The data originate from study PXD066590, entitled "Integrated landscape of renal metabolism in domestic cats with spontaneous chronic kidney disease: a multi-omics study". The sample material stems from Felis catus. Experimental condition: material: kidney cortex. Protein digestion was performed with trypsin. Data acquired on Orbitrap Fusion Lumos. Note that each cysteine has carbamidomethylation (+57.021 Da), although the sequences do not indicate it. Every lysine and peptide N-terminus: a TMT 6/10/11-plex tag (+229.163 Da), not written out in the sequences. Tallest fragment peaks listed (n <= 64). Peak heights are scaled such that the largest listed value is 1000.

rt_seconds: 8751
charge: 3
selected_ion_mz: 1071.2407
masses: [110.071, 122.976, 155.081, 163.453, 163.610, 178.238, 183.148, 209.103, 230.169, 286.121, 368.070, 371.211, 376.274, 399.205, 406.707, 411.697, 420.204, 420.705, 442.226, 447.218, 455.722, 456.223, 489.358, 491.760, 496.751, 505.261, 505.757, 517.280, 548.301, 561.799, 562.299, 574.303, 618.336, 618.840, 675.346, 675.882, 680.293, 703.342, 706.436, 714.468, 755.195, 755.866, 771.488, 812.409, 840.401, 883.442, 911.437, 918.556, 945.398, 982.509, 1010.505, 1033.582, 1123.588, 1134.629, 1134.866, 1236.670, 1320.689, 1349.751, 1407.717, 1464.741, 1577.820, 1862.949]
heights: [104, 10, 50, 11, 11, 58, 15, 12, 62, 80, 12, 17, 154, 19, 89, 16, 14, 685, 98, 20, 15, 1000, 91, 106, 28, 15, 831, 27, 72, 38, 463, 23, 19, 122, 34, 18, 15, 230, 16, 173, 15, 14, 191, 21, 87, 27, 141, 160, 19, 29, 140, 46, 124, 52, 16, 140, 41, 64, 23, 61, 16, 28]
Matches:
1. TGEGEHAVLLLPGMLGSGETDFGPQIK (0.99)
Monoisotopic mass: 3210.7000 Da
Bond coverage: 21 of 26
Protein: AB hydrolase-1 domain-containing protein (BPHL, A0ABI7ZMW6)
Location: 56-82
Protein's organism: Felis catus
Neutral mass: 3210.700 Da
Residues the ladder does not order: T1-E3, G13-M14, G18-E19, P24-Q25
Matched peaks:
456.223: b7(2+)
505.757: b8(2+)
420.705: b6(2+)
562.299: b9(2+)
703.342: b5
771.488: y5
714.468: y4
918.556: y6
376.274: y1
911.437: b7
1236.670: b10
1010.505: b8
1123.588: b9
618.840: b10(2+)
110.071: imm(H)
489.358: y2
840.401: b6
286.121: int PGM
1349.751: b11
230.169: cleaved tag
1464.741: y12
1134.629: y8
155.081: int PG
1033.582: y7
1320.689: y10
675.346: a5
982.509: a8
496.751: b8-H2O(2+)
1862.949: y16
883.442: y15(2+)
517.280: b3
574.303: b4
1407.717: y11
812.409: a6
447.218: b7-H2O(2+)
399.205: int LPGM
411.697: b6-H2O(2+)
1577.820: y13
209.103: int HA